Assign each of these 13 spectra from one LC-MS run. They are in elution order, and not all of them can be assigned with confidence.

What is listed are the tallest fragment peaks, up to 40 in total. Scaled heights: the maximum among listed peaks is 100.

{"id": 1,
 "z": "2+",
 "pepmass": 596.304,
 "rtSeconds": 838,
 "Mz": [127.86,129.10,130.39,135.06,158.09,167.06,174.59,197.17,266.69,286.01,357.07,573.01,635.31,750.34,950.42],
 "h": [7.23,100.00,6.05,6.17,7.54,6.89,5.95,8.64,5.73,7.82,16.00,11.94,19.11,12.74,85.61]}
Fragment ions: 158.09 -> y1-NH3+, 635.31 -> y6+, 750.34 -> y7+, 950.42 -> y9+
Match: KLAEDSSTQGR
Match confidence: high, 90%
Also possible: none in contention
Elemental formula: C47H82N16O20 | Calculated mass: 1190.5891 Da | Cleavages seen: 3 of 10 | Stretches of unproven order: K1-L2, A3-E4, S6-R11

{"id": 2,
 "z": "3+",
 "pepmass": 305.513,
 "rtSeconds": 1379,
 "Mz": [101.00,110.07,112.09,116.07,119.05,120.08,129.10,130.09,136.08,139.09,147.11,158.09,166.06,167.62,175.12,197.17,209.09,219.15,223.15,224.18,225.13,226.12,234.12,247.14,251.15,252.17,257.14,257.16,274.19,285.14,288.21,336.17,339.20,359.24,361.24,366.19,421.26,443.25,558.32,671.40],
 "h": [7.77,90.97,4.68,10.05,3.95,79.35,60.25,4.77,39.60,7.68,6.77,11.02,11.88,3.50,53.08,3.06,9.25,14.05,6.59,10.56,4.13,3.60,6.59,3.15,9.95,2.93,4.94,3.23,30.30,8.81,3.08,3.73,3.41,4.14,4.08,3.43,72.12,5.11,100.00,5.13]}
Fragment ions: 110.07 -> H immonium, 112.09 -> R-NH3 immonium, 120.08 -> F immonium, 158.09 -> y1-NH3+, 175.12 -> y1+, 219.15 -> int. FV-CO, 223.15 -> int. IH-CO, 226.12 -> b2-H2O+, 247.14 -> int. FV, 251.15 -> int. IH, 257.14 -> int. HF-CO, 257.16 -> y2-NH3+, 274.19 -> y2+, 285.14 -> int. HF, 339.20 -> b3-H2O+, 421.26 -> y3+, 558.32 -> y4+, 671.40 -> y5+
Match: DKIHFVR
Match confidence: very high, 99%
Also possible: none in contention
Elemental formula: C42H67N13O10 | Calculated mass: 913.5134 Da | Cleavages seen: 5 of 6 | From protein: DNA replication and repair protein RecF (recF, A0AAE6IR10) | Stretches of unproven order: D1-K2

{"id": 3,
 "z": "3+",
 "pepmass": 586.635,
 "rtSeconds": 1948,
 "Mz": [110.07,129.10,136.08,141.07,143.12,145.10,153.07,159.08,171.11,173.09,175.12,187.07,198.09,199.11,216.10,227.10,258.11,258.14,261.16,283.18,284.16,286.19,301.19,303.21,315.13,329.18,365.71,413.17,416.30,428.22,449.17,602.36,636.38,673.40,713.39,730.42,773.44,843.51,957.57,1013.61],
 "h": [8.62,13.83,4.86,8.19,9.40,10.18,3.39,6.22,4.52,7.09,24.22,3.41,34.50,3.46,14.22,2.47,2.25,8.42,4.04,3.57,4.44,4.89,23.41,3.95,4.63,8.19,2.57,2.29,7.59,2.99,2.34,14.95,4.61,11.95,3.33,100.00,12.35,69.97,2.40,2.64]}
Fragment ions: 110.07 -> H immonium, 129.10 -> y1-H2O+, 136.08 -> Y immonium, 145.10 -> a2+, 173.09 -> b2+, 283.18 -> y4++, 286.19 -> y2-NH3+, 303.21 -> y2+, 636.38 -> y5+, 773.44 -> y6+, 957.57 -> y8+
Match: TATPEDADAIHAYVRK
Match confidence: high, 90%
Also possible: none in contention
Elemental formula: C76H120N22O26 | Calculated mass: 1756.8744 Da | Cleavages seen: 6 of 15 | From protein: Triosephosphate isomerase (tpiA, A0A0B7GU76) | Stretches of unproven order: T1-A2, T3-D8, A9-I10, Y13-V14, R15-K16

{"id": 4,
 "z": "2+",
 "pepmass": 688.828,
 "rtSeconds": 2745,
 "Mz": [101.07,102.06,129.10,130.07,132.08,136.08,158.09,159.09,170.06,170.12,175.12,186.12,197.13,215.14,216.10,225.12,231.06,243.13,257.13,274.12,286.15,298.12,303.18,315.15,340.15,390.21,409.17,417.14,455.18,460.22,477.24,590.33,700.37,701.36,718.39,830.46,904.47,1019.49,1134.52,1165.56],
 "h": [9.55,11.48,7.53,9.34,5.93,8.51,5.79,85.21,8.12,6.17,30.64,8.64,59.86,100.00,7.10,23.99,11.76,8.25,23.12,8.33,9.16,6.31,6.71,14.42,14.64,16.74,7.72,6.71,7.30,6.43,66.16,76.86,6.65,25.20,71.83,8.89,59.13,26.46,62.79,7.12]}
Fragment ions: 101.07 -> Q immonium, 102.06 -> a1+, 158.09 -> y1-NH3+, 159.09 -> W immonium, 175.12 -> y1+, 215.14 -> a2+, 216.10 -> int. SQ, 225.12 -> b2-H2O+, 231.06 -> int. DD, 243.13 -> b2+, 286.15 -> y2-NH3+, 303.18 -> y2+, 315.15 -> int. WQ, 340.15 -> b3-H2O+, 390.21 -> y3+, 417.14 -> int. DDW, 455.18 -> b4-H2O+, 460.22 -> y4-NH3+, 477.24 -> y4+, 590.33 -> y5+, 700.37 -> y6-H2O+, 701.36 -> y6-NH3+, 718.39 -> y6+, 904.47 -> y7+, 1019.49 -> y8+, 1134.52 -> y9+
Match: EIDDWQLSSQR
Match confidence: very high, 99%
Also possible: none in contention
Elemental formula: C58H89N17O22 | Calculated mass: 1375.6368 Da | Cleavages seen: 9 of 10 | From protein: MotB (motB, Q56332) | Stretches of unproven order: E1-I2

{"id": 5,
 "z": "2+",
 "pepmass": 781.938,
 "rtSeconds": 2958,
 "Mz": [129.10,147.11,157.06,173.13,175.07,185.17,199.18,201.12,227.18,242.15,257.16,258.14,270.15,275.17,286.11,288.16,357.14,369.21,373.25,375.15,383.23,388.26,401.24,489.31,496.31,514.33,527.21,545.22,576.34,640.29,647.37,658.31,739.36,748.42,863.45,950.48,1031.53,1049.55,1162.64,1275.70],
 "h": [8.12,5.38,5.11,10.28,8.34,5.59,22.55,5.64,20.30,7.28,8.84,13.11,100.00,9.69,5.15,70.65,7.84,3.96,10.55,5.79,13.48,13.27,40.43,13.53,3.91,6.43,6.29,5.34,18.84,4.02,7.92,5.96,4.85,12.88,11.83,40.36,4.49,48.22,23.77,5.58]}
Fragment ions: 129.10 -> y1-H2O+, 147.11 -> y1+, 157.06 -> b2-H2O+, 173.13 -> int. SI-CO, 175.07 -> b2+, 199.18 -> int. II-CO, 201.12 -> int. SI, 227.18 -> int. II, 242.15 -> int. LQ, 257.16 -> y2-H2O+, 258.14 -> y2-NH3+, 270.15 -> b3-H2O+, 275.17 -> y2+, 288.16 -> b3+, 373.25 -> a4+, 375.15 -> int. SDTA, 383.23 -> b4-H2O+, 388.26 -> y3+, 401.24 -> b4+, 489.31 -> y4+, 496.31 -> b5-H2O+, 514.33 -> b5+, 576.34 -> y5+, 647.37 -> y6+, 748.42 -> y7+, 863.45 -> y8+, 950.48 -> y9+, 1031.53 -> y10-H2O+, 1049.55 -> y10+, 1162.64 -> y11+
Match: SSIIIVSDTASTLQK
Match confidence: very high, 99%
Also possible: none in contention
Elemental formula: C67H119N17O25 | Calculated mass: 1561.8563 Da | Cleavages seen: 13 of 14 | Stretches of unproven order: none

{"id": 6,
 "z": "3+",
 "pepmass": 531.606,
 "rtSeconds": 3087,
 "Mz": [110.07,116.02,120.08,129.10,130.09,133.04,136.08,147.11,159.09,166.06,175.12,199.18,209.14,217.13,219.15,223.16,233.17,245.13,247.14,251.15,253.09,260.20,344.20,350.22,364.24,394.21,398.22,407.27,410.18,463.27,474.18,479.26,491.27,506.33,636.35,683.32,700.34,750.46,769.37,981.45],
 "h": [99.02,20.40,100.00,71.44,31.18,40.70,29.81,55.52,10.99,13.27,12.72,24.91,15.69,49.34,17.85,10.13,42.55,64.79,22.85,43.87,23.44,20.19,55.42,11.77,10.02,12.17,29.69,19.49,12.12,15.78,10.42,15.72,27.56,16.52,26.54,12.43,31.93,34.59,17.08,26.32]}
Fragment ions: 110.07 -> H immonium, 120.08 -> F immonium, 129.10 -> y1-H2O+, 130.09 -> y1-NH3+, 133.04 -> C(cam) immonium, 147.11 -> y1+, 199.18 -> a2+, 260.20 -> y2+, 344.20 -> int. PFV, 364.24 -> b3+, 394.21 -> int. FVF, 407.27 -> y3+, 479.26 -> b4+, 491.27 -> int. PFVF, 506.33 -> y4+, 683.32 -> b6+, 750.46 -> y6+
Match: IIHDM(+15.99)GC(+57.02)PFVFIK
Match confidence: very high, 98%
Also possible: none in contention
Elemental formula: C74H113N17O18S2 | Calculated mass: 1591.7891 Da | Cleavages seen: 8 of 12 | From protein: pyridoxal kinase (pdxK, A0A0B7GWD6) | Stretches of unproven order: I1-H3, M5-G6, P8-F9

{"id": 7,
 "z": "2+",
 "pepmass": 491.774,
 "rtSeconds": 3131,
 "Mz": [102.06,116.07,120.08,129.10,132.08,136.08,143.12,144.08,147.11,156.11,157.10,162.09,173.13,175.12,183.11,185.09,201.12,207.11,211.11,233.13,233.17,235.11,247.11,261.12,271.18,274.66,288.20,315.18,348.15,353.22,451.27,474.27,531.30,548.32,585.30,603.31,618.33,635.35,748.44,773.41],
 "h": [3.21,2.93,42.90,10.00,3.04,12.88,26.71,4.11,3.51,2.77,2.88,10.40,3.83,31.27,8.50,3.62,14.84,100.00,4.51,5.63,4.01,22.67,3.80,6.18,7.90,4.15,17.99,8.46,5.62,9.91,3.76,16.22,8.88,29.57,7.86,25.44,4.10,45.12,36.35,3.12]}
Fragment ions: 120.08 -> F immonium, 136.08 -> Y immonium, 157.10 -> int. SP-CO, 173.13 -> int. IS-CO, 175.12 -> y1+, 183.11 -> int. IS-H2O, 185.09 -> int. SP, 201.12 -> int. IS, 207.11 -> a2+, 233.13 -> int. PY-CO, 235.11 -> b2+, 261.12 -> int. PY, 271.18 -> y2-NH3+, 274.66 -> y4++, 288.20 -> y2+, 348.15 -> int. SPY, 451.27 -> y3+, 531.30 -> y4-NH3+, 548.32 -> y4+, 618.33 -> y5-NH3+, 635.35 -> y5+, 748.44 -> y6+
Match: SFISPYLR
Match confidence: very high, 99%
Also possible: none in contention
Elemental formula: C47H71N11O12 | Calculated mass: 981.5284 Da | Cleavages seen: 6 of 7 | From protein: Glycosyltransferase (FUT82_06645, A0A0B7GTH7) | Stretches of unproven order: S1-F2

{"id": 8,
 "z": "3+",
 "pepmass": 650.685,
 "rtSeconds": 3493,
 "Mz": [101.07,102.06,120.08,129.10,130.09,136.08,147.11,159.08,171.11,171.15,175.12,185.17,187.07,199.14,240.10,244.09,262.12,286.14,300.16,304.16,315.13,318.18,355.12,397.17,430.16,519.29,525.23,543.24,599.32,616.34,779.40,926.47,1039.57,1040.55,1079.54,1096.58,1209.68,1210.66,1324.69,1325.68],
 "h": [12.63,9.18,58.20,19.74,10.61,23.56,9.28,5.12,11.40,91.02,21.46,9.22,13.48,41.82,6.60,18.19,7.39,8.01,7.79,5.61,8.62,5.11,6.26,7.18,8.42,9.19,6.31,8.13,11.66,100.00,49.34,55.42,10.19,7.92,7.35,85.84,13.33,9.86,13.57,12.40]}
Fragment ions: 101.07 -> Q immonium, 102.06 -> E immonium, 120.08 -> F immonium, 136.08 -> Y immonium, 159.08 -> int. GE-CO, 171.11 -> int. IG, 171.15 -> a2+, 175.12 -> y1+, 187.07 -> int. GE, 199.14 -> b2+, 244.09 -> int. QD, 286.14 -> int. DLG, 300.16 -> int. IGE, 304.16 -> y2+, 315.13 -> int. GEQ, 318.18 -> int. GLF, 430.16 -> int. GEQD, 519.29 -> y4+, 599.32 -> y5-NH3+, 616.34 -> y5+, 779.40 -> y6+, 926.47 -> y7+, 1039.57 -> y8+, 1096.58 -> y9+, 1324.69 -> y11+
Match: VVIGEQDLGLFYPSKER
Match confidence: very high, 99%
Also possible: none in contention
Elemental formula: C89H140N22O27 | Calculated mass: 1949.0258 Da | Cleavages seen: 10 of 16 | From protein: Beta-galactosidase (lacZ, A0A0B7GXG2) | Stretches of unproven order: I3-Q6, D7-L8, S14-K15

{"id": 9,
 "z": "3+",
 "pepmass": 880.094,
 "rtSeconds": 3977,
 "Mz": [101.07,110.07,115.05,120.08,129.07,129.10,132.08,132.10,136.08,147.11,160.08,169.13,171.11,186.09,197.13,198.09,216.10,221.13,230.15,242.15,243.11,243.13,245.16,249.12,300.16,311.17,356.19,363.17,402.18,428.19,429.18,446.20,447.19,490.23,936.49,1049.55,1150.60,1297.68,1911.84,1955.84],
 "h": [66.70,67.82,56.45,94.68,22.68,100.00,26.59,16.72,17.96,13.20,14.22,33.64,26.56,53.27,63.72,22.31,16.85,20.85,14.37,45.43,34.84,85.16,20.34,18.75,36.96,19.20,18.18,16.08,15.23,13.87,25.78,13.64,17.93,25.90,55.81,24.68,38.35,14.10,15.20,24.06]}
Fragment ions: 110.07 -> H immonium, 120.08 -> F immonium, 132.10 -> y1+, 136.08 -> Y immonium, 242.15 -> y2-H2O+, 243.11 -> int. GGQ, 243.13 -> y2-NH3+, 300.16 -> y3-NH3+, 356.19 -> y4-H2O+, 402.18 -> int. HYT, 490.23 -> b4+, 1955.84 -> b16+
Match: MTKEEFDLAC(+57.02)SELHYTPVLGGQL
Match confidence: low, 60%
Also possible: none in contention

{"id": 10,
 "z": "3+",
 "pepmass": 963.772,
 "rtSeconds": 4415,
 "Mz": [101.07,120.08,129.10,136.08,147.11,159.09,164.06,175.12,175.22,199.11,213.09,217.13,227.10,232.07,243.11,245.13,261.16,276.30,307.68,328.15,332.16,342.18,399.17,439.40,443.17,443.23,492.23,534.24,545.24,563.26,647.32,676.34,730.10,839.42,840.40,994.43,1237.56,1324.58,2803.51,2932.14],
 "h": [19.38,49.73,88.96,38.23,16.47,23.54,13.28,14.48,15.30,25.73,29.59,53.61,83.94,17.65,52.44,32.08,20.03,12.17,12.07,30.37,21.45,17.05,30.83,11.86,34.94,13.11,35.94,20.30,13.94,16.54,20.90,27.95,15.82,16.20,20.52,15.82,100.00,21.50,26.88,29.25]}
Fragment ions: 101.07 -> Q immonium, 120.08 -> F immonium, 129.10 -> y1-H2O+, 136.08 -> Y immonium, 147.11 -> y1+, 159.09 -> W immonium, 261.16 -> y2+, 328.15 -> int. PET, 332.16 -> int. PFS, 399.17 -> int. PDW, 443.17 -> b5-H2O+, 492.23 -> y4+, 563.26 -> y5+, 676.34 -> y6+, 839.42 -> y7+, 994.43 -> b10+, 1237.56 -> y10+, 1324.58 -> y11+
Match: GMGSQFSVAEPETPFSPDWYLAC(+57.02)ANK
Match confidence: high, 90%
Also possible: none in contention
Elemental formula: C129H185N31O41S2 | Calculated mass: 2888.2786 Da | Cleavages seen: 9 of 25 | From protein: Pyridoxal-phosphate dependent enzyme (FUT82_16045, A0AAE6IVY3) | Stretches of unproven order: G1-E10, P11-F15, P17-W19, C23-A24

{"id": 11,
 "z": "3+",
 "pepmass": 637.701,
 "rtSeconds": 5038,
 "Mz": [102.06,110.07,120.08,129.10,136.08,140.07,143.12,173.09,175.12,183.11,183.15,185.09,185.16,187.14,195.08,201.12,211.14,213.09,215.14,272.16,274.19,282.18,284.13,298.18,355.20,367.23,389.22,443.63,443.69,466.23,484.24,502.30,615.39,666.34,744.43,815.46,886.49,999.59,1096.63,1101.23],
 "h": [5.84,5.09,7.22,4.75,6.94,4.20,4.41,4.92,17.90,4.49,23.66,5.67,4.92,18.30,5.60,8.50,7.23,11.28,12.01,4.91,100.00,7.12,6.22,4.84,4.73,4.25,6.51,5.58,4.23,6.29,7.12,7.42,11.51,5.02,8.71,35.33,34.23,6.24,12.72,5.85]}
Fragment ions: 102.06 -> a1+, 173.09 -> int. TA, 175.12 -> y1+, 183.11 -> int. VT-H2O, 183.15 -> int. PL-CO, 185.09 -> int. SP, 187.14 -> int. TI-CO, 201.12 -> int. VT, 211.14 -> int. PL, 213.09 -> b2-H2O+, 215.14 -> int. TI, 274.19 -> y2+, 282.18 -> int. PLA, 284.13 -> b3-H2O+, 298.18 -> int. LSP, 389.22 -> y3+, 484.24 -> b5-H2O+, 502.30 -> y4+, 615.39 -> y5+, 744.43 -> y6+, 815.46 -> b8+, 886.49 -> y8+, 999.59 -> y9+, 1096.63 -> b11+
Match: ETAVTILSPLAAEILDVR
Match confidence: very high, 99%
Also possible: none in contention
Elemental formula: C85H147N21O28 | Calculated mass: 1910.0724 Da | Cleavages seen: 10 of 17 | From protein: CBS domain protein (FUT82_10770, A0A0B7H1T4) | Stretches of unproven order: E1-S8

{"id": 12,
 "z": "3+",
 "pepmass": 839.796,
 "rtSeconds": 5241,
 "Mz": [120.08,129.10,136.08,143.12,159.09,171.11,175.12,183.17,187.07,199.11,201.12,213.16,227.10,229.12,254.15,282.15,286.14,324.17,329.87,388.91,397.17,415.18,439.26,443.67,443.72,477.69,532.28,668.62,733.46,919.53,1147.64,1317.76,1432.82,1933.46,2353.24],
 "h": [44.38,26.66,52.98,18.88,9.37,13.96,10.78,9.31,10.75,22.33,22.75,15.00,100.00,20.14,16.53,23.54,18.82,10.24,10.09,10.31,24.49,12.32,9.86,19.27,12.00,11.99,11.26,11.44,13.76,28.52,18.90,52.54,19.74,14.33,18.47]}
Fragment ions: 120.08 -> F immonium, 175.12 -> y1+, 187.07 -> b2+, 282.15 -> b3-H2O+, 286.14 -> int. GID, 397.17 -> b4-H2O+, 415.18 -> b4+, 733.46 -> y6+, 919.53 -> y8+, 1147.64 -> y10+, 1317.76 -> y12+
Match: EGIDLPEVSFIGILDADKIGFLR
Match confidence: high, 90%
Also possible: none in contention
Elemental formula: C116H185N27O35 | Calculated mass: 2516.3526 Da | Cleavages seen: 7 of 22 | Stretches of unproven order: E1-G2, I3-D4, L5-I11, G12-I13, L14-D15, A16-D17, K18-L22

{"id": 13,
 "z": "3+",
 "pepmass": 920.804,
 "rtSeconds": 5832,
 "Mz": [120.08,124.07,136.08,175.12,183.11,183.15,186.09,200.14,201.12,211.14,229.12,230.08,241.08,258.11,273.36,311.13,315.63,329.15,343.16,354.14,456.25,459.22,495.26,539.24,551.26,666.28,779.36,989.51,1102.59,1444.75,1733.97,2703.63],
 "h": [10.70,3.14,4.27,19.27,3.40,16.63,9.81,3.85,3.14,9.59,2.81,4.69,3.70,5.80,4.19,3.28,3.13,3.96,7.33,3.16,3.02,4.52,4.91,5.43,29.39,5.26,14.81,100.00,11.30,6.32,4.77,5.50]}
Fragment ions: 120.08 -> F immonium, 136.08 -> Y immonium, 175.12 -> y1+, 183.15 -> int. LP-CO, 186.09 -> int. AN, 211.14 -> int. LP, 230.08 -> int. ND, 241.08 -> b2-NH3+, 258.11 -> b2+, 311.13 -> b3-H2O+, 329.15 -> b3+, 343.16 -> int. LND, 456.25 -> int. LLND, 495.26 -> y8++, 551.26 -> y4+, 666.28 -> y5+, 779.36 -> y6+, 989.51 -> y8+, 1102.59 -> y9+, 1444.75 -> y12+
Match: QEAIDYANANLLNDILPILDNFDR
Match confidence: high, 90%
Also possible: none in contention
Elemental formula: C122H190N32O41 | Calculated mass: 2759.3766 Da | Cleavages seen: 9 of 23 | From protein: Protein GrpE (grpE, A0A0B7GTD2) | Stretches of unproven order: Q1-E2, I4-L12, N13-I15, P17-I18, N21-D23

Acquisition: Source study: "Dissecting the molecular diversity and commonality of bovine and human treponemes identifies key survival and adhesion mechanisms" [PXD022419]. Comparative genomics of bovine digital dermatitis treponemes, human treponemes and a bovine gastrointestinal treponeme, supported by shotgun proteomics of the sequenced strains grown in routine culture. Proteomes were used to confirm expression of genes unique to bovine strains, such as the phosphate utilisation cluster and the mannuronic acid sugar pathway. Recorded for this sample: material: cell pellet. The digest was prepared with trypsin. MS used: Q Exactive.